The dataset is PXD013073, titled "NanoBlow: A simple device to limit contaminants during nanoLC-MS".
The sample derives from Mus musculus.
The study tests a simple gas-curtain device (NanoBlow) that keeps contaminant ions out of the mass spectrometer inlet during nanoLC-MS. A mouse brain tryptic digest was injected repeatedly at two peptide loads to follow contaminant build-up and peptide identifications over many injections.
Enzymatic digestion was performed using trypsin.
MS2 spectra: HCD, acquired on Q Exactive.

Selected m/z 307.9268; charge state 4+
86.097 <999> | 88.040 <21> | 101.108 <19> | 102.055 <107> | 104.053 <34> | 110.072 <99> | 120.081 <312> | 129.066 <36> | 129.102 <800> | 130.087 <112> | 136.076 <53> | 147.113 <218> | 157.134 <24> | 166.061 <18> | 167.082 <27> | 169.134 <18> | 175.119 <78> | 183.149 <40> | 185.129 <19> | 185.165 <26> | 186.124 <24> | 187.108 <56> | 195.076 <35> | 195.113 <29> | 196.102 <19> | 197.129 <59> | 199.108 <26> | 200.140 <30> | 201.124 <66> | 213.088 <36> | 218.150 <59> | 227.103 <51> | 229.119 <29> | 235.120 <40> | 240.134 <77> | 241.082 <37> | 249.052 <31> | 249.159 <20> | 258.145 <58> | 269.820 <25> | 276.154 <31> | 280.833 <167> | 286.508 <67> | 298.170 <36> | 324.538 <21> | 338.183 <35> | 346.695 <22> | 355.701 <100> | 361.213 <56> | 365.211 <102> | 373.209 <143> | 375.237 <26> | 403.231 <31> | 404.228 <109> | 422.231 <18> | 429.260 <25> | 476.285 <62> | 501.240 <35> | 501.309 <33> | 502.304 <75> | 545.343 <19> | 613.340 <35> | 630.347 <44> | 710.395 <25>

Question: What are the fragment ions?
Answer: 147.113 y1, 276.154 y2, 373.209 y3, 187.108 y3 2+, 630.347 y5, 365.211 y6 2+, 429.260 y7 2+, 286.508 y7 3+, 129.102 y1-H2O, 130.087 y1-NH3, 258.145 y2-H2O, 241.082 b2-H2O, 102.055 a1, 86.097 immonium L/I, 101.108 immonium K

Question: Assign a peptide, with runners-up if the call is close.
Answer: EEIKVEKPEK, near certain

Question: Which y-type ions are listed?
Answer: y1, y2, y3, y5, y6 and y7.